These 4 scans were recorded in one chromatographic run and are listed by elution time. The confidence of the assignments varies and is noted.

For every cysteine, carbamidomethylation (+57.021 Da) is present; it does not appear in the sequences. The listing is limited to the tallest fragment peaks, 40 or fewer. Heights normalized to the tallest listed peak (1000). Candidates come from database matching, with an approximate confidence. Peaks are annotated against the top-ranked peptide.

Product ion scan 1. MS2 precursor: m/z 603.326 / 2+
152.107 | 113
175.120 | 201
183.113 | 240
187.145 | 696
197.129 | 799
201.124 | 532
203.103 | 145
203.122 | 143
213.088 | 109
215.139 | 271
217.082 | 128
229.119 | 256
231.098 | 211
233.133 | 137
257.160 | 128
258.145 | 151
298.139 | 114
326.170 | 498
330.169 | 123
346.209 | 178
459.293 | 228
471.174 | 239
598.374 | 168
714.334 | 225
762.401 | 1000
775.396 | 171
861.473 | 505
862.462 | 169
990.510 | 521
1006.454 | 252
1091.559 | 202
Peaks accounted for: 346.209 (y3), 459.293 (y4), 762.401 (y7), 861.473 (y8), 990.510 (y9), 1091.559 (y10), 215.139 (b2), 257.160 (y2-H2O), 258.145 (y2-NH3), 197.129 (b2-H2O), 326.170 (b3-H2O), 187.145 (a2), 201.124 (int(EV-CO)), 203.103 (int(TE-CO)), 213.088 (int(TE-H2O)), 217.082 (int(SE)), 229.119 (int(EV)), 231.098 (int(TE)), 330.169 (int(TEV))
ID: LTEVSSELAQK via the M+1 peak
Match probability: 0.99
Next best: none found
Mods: none; Matched intensity: 75%; Backbone bonds with an ion: 6 of 10; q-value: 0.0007; Observed mass: 1204.637 Da (M+1 peak)

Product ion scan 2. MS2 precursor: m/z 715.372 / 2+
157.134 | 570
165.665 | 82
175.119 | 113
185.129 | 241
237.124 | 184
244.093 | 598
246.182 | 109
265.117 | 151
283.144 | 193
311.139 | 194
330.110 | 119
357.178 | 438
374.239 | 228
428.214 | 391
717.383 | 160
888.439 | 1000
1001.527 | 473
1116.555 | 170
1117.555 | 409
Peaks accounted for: 246.182 (y2), 374.239 (y3), 717.383 (y6), 888.439 (y8), 1001.527 (y9), 1116.555 (y10), 185.129 (b2), 428.214 (b4), 157.134 (a2), 244.093 (int(QD)), 357.178 (int(LQD)), 1117.555 (y10 iso1)
ID: ALQDLGNDEVQVK via the M+1 peak
Match probability: 0.99
Next best: none found
Mods: none; Matched intensity: 82%; Backbone bonds with an ion: 7 of 12; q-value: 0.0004; Observed mass: 1428.729 Da (M+1 peak)

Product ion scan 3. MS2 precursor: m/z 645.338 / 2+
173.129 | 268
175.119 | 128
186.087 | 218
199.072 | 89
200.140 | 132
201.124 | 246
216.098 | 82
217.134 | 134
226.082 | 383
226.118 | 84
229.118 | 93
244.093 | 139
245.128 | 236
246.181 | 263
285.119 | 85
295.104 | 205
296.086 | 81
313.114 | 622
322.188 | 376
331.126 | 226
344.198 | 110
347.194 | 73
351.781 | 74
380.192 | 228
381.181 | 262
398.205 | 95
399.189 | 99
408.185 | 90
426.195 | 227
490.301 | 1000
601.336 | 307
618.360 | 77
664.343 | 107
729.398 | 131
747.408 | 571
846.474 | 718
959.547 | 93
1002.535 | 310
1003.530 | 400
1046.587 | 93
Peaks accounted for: 246.181 (y2), 490.301 (y4), 618.360 (y5), 747.408 (y6), 846.474 (y7), 959.547 (y8), 1046.587 (y9), 244.093 (b2), 331.126 (b3), 601.336 (y5-NH3), 729.398 (y6-H2O), 226.082 (b2-H2O), 313.114 (b3-H2O), 426.195 (b4-H2O), 216.098 (a2), 173.129 (int(SL-CO)), 201.124 (int(SL)), 217.134 (int(PF-CO)), 226.118 (int(QP)), 229.118 (int(VE)), 245.128 (int(PF)), 344.198 (int(PFV))
ID: ENSLVEQPFVK
Match probability: 0.99
Next best: none found
Mods: none; Matched intensity: 67%; Backbone bonds with an ion: 7 of 10; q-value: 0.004; Observed mass: 1288.661 Da

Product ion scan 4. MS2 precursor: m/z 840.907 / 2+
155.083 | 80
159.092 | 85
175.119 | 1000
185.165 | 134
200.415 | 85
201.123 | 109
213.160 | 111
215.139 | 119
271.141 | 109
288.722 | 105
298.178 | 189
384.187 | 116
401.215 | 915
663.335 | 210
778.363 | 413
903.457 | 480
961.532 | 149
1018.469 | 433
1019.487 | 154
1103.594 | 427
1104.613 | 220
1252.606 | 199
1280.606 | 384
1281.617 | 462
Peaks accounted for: 175.119 (y1), 401.215 (y3), 903.457 (y7), 213.160 (b2), 663.335 (b6), 778.363 (b7), 1280.606 (b11), 384.187 (y3-NH3), 185.165 (a2), 1252.606 (a11), 1281.617 (b11 iso1)
ID: LVEALDDYIPEPER plus a sodium ion in place of a proton (+21.982 Da), site not determined
Match probability: 0.40
Next best: none found
Observed mass: 1679.799 Da

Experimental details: Digestion protease: trypsin. The measurements were made on Q Exactive.